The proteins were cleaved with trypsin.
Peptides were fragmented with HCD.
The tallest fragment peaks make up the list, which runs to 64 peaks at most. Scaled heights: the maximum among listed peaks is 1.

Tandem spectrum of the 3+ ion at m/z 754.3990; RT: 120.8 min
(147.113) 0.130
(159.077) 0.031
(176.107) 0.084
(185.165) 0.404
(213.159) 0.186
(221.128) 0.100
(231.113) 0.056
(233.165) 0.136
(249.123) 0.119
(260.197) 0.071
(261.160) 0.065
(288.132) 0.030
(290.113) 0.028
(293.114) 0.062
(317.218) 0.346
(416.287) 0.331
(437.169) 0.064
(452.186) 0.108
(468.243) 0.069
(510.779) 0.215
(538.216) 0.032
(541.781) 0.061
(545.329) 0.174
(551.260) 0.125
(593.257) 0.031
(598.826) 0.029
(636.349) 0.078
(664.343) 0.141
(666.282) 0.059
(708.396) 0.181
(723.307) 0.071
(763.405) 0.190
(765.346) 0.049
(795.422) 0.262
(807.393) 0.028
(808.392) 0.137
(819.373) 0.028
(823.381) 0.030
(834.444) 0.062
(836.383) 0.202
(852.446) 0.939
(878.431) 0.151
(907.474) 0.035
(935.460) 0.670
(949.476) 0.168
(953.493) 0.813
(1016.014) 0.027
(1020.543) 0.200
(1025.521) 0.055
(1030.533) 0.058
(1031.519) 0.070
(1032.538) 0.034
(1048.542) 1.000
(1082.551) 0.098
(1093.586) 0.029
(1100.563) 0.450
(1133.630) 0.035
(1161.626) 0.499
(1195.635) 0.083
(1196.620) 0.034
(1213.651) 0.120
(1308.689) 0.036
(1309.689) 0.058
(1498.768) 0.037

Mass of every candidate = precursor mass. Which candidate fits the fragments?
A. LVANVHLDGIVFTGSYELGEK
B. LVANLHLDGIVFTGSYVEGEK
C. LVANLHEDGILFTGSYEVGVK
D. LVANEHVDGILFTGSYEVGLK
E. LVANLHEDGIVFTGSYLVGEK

Option D.

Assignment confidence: 0.99
Interpreted peaks: 147.113 (y1+ +K); 260.197 (y2+ +L); 317.218 (y3+ +G); 416.287 (y4+ +V); 545.329 (y5+ +E); 708.396 (y6+ +Y); 795.422 (y7+ +S); 852.446 (y8+ +G); 953.493 (y9+ +T); 1100.563 (y10+ +F); 1213.651 (y11+ +L); 1498.768 (y14+ +DGI); 213.159 (b2+ +LV); 664.343 (b6+); 763.405 (b7+ +V); 878.431 (b8+ +D); 935.460 (b9+ +G); 1048.542 (b10+ +I); 1161.626 (b11+ +L); 1308.689 (b12+ +F); 834.444 (y8-H2O+); 468.243 (y9-H2O++); 1082.551 (y10-H2O+); 541.781 (y10-H2O++); 1195.635 (y11-H2O+); 1196.620 (y11-NH3+); 1309.689 (y12-NH3+); 1016.014 (y19-H2O++); 1030.533 (b10-H2O+); 1031.519 (b10-NH3+); 185.165 (a2+); 636.349 (a6+); 1020.543 (a10+); 1133.630 (a11+); 159.077 (int. TG); 221.128 (int. FT-CO); 231.113 (int. FT-H2O); 233.165 (int. LF-CO); 249.123 (int. FT); 261.160 (int. LF); 293.114 (int. YE); 437.169 (int. GSYE); 452.186 (int. ANEH)